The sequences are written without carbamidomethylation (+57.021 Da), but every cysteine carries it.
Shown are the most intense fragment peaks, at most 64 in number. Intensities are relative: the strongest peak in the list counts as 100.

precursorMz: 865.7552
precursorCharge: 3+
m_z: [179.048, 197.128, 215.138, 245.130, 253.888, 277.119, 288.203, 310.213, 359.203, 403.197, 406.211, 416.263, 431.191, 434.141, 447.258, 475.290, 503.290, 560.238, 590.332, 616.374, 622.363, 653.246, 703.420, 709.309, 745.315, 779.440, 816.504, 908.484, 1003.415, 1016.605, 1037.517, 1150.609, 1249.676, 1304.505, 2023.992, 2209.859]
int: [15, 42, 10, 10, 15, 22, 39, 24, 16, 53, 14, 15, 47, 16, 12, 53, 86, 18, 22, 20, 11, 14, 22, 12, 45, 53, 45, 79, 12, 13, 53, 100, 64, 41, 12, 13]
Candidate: (pyro)-QTAFEQGAGSEGTVVLEEYLSQLR
Confidence: high, 99%
Modified residues: cyclisation to pyroglutamate on the N-terminus; Molecular formula: C113H175N29O41; Calculated mass: 2594.2500 Da; Cleavages seen: 12 of 23; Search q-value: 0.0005; Organism: Nematostella vectensis
Assigned peaks: 288.203 is y(2), 416.263 is y(3), 503.290 is y(4), 616.374 is y(5), 779.440 is y(6), 908.484 is y(7), 1037.517 is y(8), 1150.609 is y(9), 1249.676 is y(10), 431.191 is b(4), 560.238 is b(5), 745.315 is b(7), 403.197 is a(4), 277.119 is internal-FE

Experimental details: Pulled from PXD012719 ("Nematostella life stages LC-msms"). Sampled organism(s): Nematostella vectensis. Proteolysis was carried out with trypsin. The instrument was Q Exactive. Charge deconvolution was applied to those fragments whose charge was readable.